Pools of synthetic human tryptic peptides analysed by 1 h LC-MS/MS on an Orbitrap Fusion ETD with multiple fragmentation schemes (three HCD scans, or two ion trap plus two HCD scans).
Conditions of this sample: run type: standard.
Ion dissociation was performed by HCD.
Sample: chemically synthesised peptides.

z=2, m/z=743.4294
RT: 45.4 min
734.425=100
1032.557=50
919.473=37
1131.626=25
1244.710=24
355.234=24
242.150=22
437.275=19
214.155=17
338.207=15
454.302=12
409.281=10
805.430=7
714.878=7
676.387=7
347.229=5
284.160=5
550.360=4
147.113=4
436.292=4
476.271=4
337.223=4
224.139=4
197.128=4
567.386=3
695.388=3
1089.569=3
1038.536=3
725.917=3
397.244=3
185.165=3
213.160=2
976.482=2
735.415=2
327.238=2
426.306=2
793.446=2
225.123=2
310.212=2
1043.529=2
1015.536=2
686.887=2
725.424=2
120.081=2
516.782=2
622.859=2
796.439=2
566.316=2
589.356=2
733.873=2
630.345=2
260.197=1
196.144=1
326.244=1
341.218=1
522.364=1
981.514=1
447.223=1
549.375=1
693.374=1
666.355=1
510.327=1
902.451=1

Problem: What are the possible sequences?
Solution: QLLVINESIESIK
Est. probability: 99%

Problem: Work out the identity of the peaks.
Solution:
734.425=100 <p-H2O^2>
1032.557=50 <y9>
919.473=37 <y8>
1131.626=25 <y10>
1244.710=24 <y11>
355.234=24 <b3>
242.150=22 <b2>
437.275=19 <b4-NH3>
214.155=17 <a2>
338.207=15 <b3-NH3>
454.302=12 <b4>
409.281=10 <none>
805.430=7 <y7>
714.878=7 <none>
676.387=7 <y6>
347.229=5 <y3>
284.160=5 <none>
550.360=4 <b5-NH3>
147.113=4 <y1>
436.292=4 <b4-H2O>
476.271=4 <y4>
337.223=4 <b3-H2O>
224.139=4 <b2-H2O>
197.128=4 <none>
567.386=3 <b5>
695.388=3 <none>
1089.569=3 <none>
1038.536=3 <none>
725.917=3 <none>
397.244=3 <none>
185.165=3 <int(LV-CO)>
213.160=2 <int(LV)>
976.482=2 <none>
735.415=2 <none>
327.238=2 <a3>
426.306=2 <a4>
793.446=2 <b7-NH3>
225.123=2 <b2-NH3>
310.212=2 <none>
1043.529=2 <none>
1015.536=2 <y9-NH3>
686.887=2 <none>
725.424=2 <none>
120.081=2 <none>
516.782=2 <y9^2>
622.859=2 <y11^2>
796.439=2 <none>
566.316=2 <y10^2>
589.356=2 <y5>
733.873=2 <none>
630.345=2 <none>
260.197=1 <y2>
196.144=1 <none>
326.244=1 <int(LLV)>
341.218=1 <none>
522.364=1 <none>
981.514=1 <none>
447.223=1 <none>
549.375=1 <b5-H2O>
693.374=1 <none>
666.355=1 <none>
510.327=1 <none>
902.451=1 <y8-NH3>
Likely interfering peptide: LGFEGGQTPFYIR/2 at m/z 742.88, with b4 447.223, y5 695.388, y6 796.439, y8 981.514, y9 1038.536